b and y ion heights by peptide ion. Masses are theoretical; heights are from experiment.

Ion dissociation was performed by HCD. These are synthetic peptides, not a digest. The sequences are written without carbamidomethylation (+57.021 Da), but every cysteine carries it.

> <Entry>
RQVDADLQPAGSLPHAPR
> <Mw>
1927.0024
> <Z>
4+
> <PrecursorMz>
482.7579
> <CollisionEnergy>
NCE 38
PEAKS
175.119: 151 y1
240.638: 35 y4^2+
272.172: 114 y2
285.167: 21 b2
289.164: 145 y5^2+
343.209: 101 y3
384.235: 61 b3
417.733: 49 y8^2+
453.251: 46 y9^2+
480.268: 84 y4
499.262: 219 b4
501.778: 78 y10^2+
570.299: 89 b5
577.320: 536 y5
676.352: 44 b13^2+
685.326: 999 b6
690.405: 59 y6
777.437: 39 y7
798.410: 162 b7
834.458: 226 y8
905.495: 188 y9
926.469: 21 b8
$$$$

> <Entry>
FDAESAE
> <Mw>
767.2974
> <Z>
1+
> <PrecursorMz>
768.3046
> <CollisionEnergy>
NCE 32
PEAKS
263.103: 841 b2
306.130: 389 y3
334.140: 999 b3
463.182: 487 b4
550.214: 324 b5
621.251: 521 b6
$$$$

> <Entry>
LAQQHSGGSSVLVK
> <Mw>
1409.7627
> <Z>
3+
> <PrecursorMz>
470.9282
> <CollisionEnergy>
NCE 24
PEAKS
147.113: 63 y1
185.128: 246 b2
246.181: 22 y2
289.656: 32 b5^2+
313.187: 23 b3
333.172: 30 b6^2+
417.240: 12 y9^2+
485.769: 78 y10^2+
526.760: 50 b11^2+
549.799: 107 y11^2+
578.305: 42 b5
613.828: 707 y12^2+
649.347: 999 y13^2+
746.441: 41 y8
833.473: 45 y9
970.532: 23 y10
$$$$

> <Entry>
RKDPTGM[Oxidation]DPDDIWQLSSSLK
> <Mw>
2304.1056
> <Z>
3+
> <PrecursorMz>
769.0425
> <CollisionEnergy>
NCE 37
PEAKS
147.113: 350 y1
260.197: 147 y2
285.203: 67 b2
347.229: 181 y3
400.230: 999 b3
434.261: 237 y4
459.211: 353 b8^2+
521.293: 624 y5
565.251: 105 b10^2+
598.331: 120 b5
622.764: 514 b11^2+
634.377: 563 y6
655.352: 188 b6
679.306: 144 b12^2+
762.436: 496 y7
802.388: 159 b7
917.415: 430 b8
948.515: 774 y8
1061.599: 131 y9
1176.626: 151 y10
1244.521: 191 b11
1388.706: 103 y12
$$$$

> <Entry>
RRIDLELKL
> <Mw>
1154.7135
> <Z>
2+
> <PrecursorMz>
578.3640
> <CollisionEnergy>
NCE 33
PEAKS
132.102: 47 y1
260.197: 238 y2
271.164: 189 b4^2+
313.210: 30 b2
373.281: 71 y3
392.227: 383 b6^2+
448.769: 133 b7^2+
512.817: 999 b8^2+
541.320: 245 b4
615.408: 134 y5
730.435: 21 y6
783.447: 109 b6
896.531: 70 b7
$$$$

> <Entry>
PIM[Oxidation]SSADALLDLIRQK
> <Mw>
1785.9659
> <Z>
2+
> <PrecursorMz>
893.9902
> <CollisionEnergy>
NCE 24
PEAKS
147.113: 70 y1
211.144: 223 b2
358.180: 478 b3
431.272: 488 y3
532.244: 160 b5
544.357: 187 y4
603.281: 160 b6
657.441: 999 y5
718.308: 758 b7
756.908: 494 b14^2+
772.468: 545 y6
788.922: 994 y14^2+
820.937: 319 b15^2+
845.464: 343 y15^2+
902.429: 284 b9
998.636: 258 y8
1015.513: 167 b10
1069.673: 807 y9
1130.540: 571 b11
1184.700: 352 y10
1255.737: 323 y11
1342.769: 183 y12
1429.801: 404 y13
$$$$

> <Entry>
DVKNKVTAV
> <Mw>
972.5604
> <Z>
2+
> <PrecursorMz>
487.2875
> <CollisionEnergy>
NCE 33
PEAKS
118.086: 490 y1
189.123: 749 y2
215.103: 322 b2
290.171: 189 y3
342.706: 34 b6^2+
343.198: 84 b3
380.240: 999 y7^2+
389.239: 43 y4
393.229: 130 b7^2+
428.748: 211 b8^2+
429.774: 532 y8^2+
457.241: 176 b4
517.334: 170 y5
585.336: 259 b5
631.377: 644 y6
684.404: 339 b6
759.472: 925 y7
785.452: 229 b7
856.489: 147 b8
$$$$

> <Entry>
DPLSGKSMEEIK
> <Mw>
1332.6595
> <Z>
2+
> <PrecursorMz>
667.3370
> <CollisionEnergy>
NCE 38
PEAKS
147.113: 999 y1
213.087: 394 b2
260.197: 234 y2
389.239: 74 y3
413.203: 82 b4
609.824: 115 y11^2+
649.323: 87 y5
736.355: 93 y6
921.471: 95 y8
1008.503: 412 y9
1121.587: 85 y10
$$$$

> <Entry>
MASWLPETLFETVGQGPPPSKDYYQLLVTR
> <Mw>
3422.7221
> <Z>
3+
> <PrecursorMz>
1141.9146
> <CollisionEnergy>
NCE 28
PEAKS
175.119: 120 y1
203.085: 186 b2
276.167: 110 y2
290.117: 319 b3
375.235: 99 y3
476.196: 216 b4
488.319: 100 y4
589.280: 220 b5
601.403: 64 y5
729.462: 41 y6
741.901: 24 y12^2+
790.428: 67 y13^2+
838.954: 116 y14^2+
867.465: 133 y15^2+
892.525: 51 y7
916.423: 23 b8
931.494: 37 y16^2+
960.005: 146 y17^2+
1009.539: 57 y18^2+
1029.507: 24 b9
1055.588: 174 y8
1060.063: 90 y19^2+
1124.584: 129 y20^2+
1170.615: 104 y9
1198.118: 167 y21^2+
1254.660: 86 y22^2+
1298.710: 22 y10
1305.184: 102 y23^2+
1369.705: 40 y24^2+
1418.232: 999 y25^2+
1474.774: 92 y26^2+
1482.795: 53 y12
1579.848: 98 y13
1676.901: 213 y14
1733.922: 177 y15
1861.981: 20 y16
1919.002: 109 y17
$$$$

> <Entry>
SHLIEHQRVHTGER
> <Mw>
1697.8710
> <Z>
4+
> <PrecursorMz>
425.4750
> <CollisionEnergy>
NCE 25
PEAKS
175.119: 32 y1
225.098: 385 b2
231.619: 48 y4^2+
300.148: 10 y5^2+
304.162: 9 y2
328.177: 3 y8^3+
334.514: 6 b8^3+
338.182: 86 b3
349.683: 6 y6^2+
359.188: 38 b6^2+
361.183: 84 y3
367.537: 7 b9^3+
373.864: 132 y9^3+
413.223: 78 b10^3+
416.878: 63 y10^3+
423.217: 11 b7^2+
427.733: 53 y7^2+
446.906: 10 b11^3+
451.266: 28 b4
454.573: 198 y11^3+
462.231: 114 y4
465.913: 8 b12^3+
491.762: 243 y8^2+
492.267: 999 y12^3+
501.267: 26 b8^2+
508.927: 17 b13^3+
537.954: 53 y13^3+
550.802: 15 b9^2+
560.292: 136 y9^2+
580.309: 54 b5
599.290: 15 y5
619.331: 34 b10^2+
624.813: 196 y10^2+
681.355: 46 y11^2+
698.358: 7 y6
698.366: 7 b12^2+
717.368: 4 b6
737.897: 5 y12^2+
$$$$

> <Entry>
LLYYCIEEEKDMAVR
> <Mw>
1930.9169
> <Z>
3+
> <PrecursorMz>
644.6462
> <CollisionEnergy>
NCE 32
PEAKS
175.119: 214 y1
227.175: 507 b2
345.224: 66 y3
390.239: 29 b3
476.265: 286 y4
553.761: 132 y9^2+
591.292: 140 y5
610.303: 181 y10^2+
690.318: 955 y11^2+
719.387: 147 y6
771.850: 763 y12^2+
848.429: 271 y7
853.382: 999 y13^2+
909.924: 183 y14^2+
977.472: 337 y8
1106.515: 549 y9
1219.599: 338 y10
1379.629: 154 y11
$$$$

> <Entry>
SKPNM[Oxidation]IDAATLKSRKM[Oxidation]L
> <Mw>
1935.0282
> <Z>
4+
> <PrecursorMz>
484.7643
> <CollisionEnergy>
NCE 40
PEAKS
132.102: 156 y1
157.097: 30 b3^2+
214.119: 47 b4^2+
216.134: 678 b2
279.137: 103 y2
287.636: 315 b5^2+
355.215: 41 y9^3+
389.734: 267 y6^2+
407.232: 102 y3
427.230: 416 b4
446.276: 270 y7^2+
496.800: 397 y8^2+
523.253: 108 b10^2+
532.318: 411 y9^2+
553.307: 50 b15^3+
563.333: 134 y4
567.837: 452 y10^2+
574.265: 369 b5
625.350: 678 y11^2+
650.365: 930 y5
681.892: 98 y12^2+
778.460: 999 y6
802.376: 55 b7
891.544: 284 y7
992.592: 218 y8
1063.629: 95 y9
1134.666: 57 y10
1249.693: 54 y11
$$$$

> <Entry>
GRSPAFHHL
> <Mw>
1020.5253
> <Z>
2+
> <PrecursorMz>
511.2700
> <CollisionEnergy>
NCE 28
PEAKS
214.130: 38 b2
269.161: 553 y2
301.162: 27 b3
361.193: 18 y6^2+
377.193: 79 b7^2+
404.709: 13 y7^2+
406.220: 59 y3
445.723: 284 b8^2+
469.252: 25 b5
482.759: 9 y8^2+
553.288: 16 y4
616.320: 175 b6
721.378: 35 y6
753.379: 999 b7
808.410: 26 y7
$$$$